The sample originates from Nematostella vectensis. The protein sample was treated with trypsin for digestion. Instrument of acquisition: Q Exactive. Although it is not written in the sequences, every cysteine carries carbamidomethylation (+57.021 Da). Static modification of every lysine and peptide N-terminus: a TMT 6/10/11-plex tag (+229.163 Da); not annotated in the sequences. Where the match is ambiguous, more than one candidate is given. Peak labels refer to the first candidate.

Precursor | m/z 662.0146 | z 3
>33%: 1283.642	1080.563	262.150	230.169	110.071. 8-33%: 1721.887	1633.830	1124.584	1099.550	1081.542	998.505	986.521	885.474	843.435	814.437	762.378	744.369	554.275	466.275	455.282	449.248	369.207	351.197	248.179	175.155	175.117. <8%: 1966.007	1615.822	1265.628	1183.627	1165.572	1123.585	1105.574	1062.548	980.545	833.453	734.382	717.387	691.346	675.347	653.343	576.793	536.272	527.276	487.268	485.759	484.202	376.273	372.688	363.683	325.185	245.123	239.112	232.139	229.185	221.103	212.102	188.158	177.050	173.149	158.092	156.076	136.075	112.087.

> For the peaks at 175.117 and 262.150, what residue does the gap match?
The step is 87.033; serine (S) has residue mass 87.032 and matches it.

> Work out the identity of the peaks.
y_1 (175.12), y_2 (262.15), y_6 (717.39), y_7 (814.44), y_8 (885.47), y_9 (986.52), y_10 (1123.59), b_2 (487.27), b_4 (675.35), b_5 (762.38), b_7 (998.51), b_8 (1099.55), b_11++ (691.35), y_1-NH3 (158.09), y_2-NH3 (245.12), y_10-H2O (1105.57), b_5-H2O (744.37), b_6-H2O (843.44), b_8-H2O (1081.54), b_9-H2O++ (576.79), a_5 (734.38), PN internal (212.10), HT-H2O internal (221.10), HT internal (239.11), PNI internal (325.19), immonium H (110.07), immonium R-NH3 (112.09), cleaved tag (230.17)

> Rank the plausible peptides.
EQSTSVHTAPNILDSR, almost certain, 99%

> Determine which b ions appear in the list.
b2, b4, b5, b7, b8 and b11.

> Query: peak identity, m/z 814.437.
m/z 814.437 is due to y_7, that is, the last 7 residues (PNILDSR), charge 1+.

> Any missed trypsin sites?
No, none.

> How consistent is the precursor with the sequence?
Against the calculated m/z of 662.0148, the error is -0.2 ppm.